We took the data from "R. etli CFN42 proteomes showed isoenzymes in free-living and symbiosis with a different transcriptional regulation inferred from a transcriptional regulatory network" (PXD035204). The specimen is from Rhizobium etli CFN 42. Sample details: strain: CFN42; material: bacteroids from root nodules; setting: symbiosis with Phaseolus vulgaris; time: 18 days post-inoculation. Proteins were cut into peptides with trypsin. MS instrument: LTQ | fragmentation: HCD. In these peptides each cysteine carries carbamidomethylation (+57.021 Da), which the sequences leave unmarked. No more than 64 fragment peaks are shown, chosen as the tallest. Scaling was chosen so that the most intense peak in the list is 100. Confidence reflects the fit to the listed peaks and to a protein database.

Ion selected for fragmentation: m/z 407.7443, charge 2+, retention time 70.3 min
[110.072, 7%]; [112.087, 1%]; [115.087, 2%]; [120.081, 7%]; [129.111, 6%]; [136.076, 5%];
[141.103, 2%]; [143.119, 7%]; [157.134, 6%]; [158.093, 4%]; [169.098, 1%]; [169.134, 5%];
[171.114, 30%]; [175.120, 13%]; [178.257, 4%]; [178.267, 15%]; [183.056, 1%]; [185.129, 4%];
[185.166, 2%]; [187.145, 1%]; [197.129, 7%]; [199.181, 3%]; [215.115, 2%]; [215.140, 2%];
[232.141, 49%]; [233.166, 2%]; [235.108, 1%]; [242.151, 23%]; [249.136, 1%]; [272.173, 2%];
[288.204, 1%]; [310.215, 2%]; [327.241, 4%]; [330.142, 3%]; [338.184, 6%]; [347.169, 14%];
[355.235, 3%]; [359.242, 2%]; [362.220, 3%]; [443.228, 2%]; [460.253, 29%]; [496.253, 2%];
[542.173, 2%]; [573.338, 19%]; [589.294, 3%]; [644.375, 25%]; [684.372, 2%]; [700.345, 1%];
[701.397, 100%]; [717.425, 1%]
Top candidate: IGALLDGR, firm
Elemental formula: C35H63N11O11; Share of listed intensity explained: 78%; Cleavages seen: 7 of 7; Protein: Transport secretion system IV, VirB4 protein (virB4a, Q2K2D4); Neutral mass: 813.474 Da; Residues the ladder does not order: none
Interpreted peaks: 112.087 is immonium R-NH3, 143.119 is a2, 157.134 is internal-AL-CO, 158.093 is y1-NH3, 171.114 is b2, 175.120 is y1, 185.129 is internal-AL, 215.115 is y2-NH3, 232.141 is y2, 242.151 is b3, 327.241 is a4, 330.142 is y3-NH3, 347.169 is y3, 355.235 is b4, 443.228 is y4-NH3, 460.253 is y4, 573.338 is y5, 644.375 is y6, 684.372 is y7-NH3, 701.397 is y7